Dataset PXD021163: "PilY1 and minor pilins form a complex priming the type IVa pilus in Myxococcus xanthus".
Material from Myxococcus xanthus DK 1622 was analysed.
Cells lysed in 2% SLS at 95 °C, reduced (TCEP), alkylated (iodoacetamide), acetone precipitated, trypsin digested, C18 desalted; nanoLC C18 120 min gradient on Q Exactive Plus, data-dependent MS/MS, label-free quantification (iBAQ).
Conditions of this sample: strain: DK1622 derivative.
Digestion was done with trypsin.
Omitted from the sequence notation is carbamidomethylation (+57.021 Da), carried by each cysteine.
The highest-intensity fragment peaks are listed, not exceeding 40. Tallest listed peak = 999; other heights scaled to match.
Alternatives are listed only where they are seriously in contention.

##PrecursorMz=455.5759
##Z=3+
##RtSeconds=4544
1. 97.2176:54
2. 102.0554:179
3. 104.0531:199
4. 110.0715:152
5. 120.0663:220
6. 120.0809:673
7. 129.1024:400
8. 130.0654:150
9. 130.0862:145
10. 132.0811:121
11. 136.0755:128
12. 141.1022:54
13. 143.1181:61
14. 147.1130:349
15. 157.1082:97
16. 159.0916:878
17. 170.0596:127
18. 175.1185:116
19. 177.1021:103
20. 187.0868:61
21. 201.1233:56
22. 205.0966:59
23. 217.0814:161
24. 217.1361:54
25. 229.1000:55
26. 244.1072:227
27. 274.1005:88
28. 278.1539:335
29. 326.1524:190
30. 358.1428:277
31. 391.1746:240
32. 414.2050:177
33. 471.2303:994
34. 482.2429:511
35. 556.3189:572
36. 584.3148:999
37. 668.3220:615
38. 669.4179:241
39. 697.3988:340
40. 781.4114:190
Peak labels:
147.1130 y1
278.1539 y2
482.2429 y4
668.3220 y5
781.4114 y6
414.2050 b3
471.2303 b4
584.3148 b5
697.3988 b6
129.1024 y1-18
130.0862 y1-17
326.1524 y5-17(2+)
556.3189 a5
177.1021 int GF-28
205.0966 int GF
244.1072 int WG
391.1746 int WGF
102.0554 Imm-E
104.0531 Imm-M
120.0809 Imm-F
159.0916 Imm-W
Shortlist:
- RQEGLLWGFMK - secure
Chemical formula: C63H97N17O15S; Calculated mass: 1363.7071 Da; Explained intensity: 79%; Backbone bonds with an ion: 7 of 10; Source protein: HEAT repeat domain-containing protein (MXAN_7309, Q1CW01); Species: Myxococcus xanthus; Precursor neutral mass: 1363.706 Da